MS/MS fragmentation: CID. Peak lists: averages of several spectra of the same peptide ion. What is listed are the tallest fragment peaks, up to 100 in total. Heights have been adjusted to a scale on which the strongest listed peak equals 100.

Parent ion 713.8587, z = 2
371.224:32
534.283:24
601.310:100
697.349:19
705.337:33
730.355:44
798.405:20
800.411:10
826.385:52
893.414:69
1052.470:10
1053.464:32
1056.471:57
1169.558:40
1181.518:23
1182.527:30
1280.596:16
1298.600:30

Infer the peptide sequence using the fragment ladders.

The precursor, m/z 713.8587 with charge state 2+, has neutral mass 1425.703 Da.

y series, C-terminal residue first, counted from water plus a proton (19.018):
y 601.310: +582.292 = a gap, not read here
y 730.355: +129.045 = E
y 893.414: +163.059 = Y
y 1056.471: +163.057 = Y
y 1169.558: +113.087 = L/I
y 1298.600: +129.042 = E
Remaining mass between the last y ion and MH+: 128.11 = K

b ladder (N-terminus first), start = proton (1.007):
b 371.224: +370.217 = a gap, not read here
b 534.283: +163.059 = Y
b 697.349: +163.066 = Y
b 826.385: +129.036 = E
b 1052.470: +226.085 = a gap (could be E + P, in either order)
b 1181.518: +129.048 = E
b 1280.596: +99.078 = V
What is left from the last b ion to MH+ less water: 128.10 = K

That gives KELYYE[226.085]EVK; these steps do not settle the rest. L is written for L/I.

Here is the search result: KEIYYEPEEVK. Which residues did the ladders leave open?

The gap of 226.085 is PE, calculated 226.095.
The whole peptide comes to 1425.703 Da, against 1425.703 measured.

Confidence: 99%
Fragment matches: 601.310 is y5 | 730.355 is y6 | 893.414 is y7 | 1056.471 is y8 | 1169.558 is y9 | 1298.600 is y10 | 371.224 is b3 | 534.283 is b4 | 697.349 is b5 | 826.385 is b6 | 1052.470 is b8 | 1181.518 is b9 | 1280.596 is b10 | 798.405 is a6 | 705.337 is precursor-NH3++ | 1182.527 is b9 isotope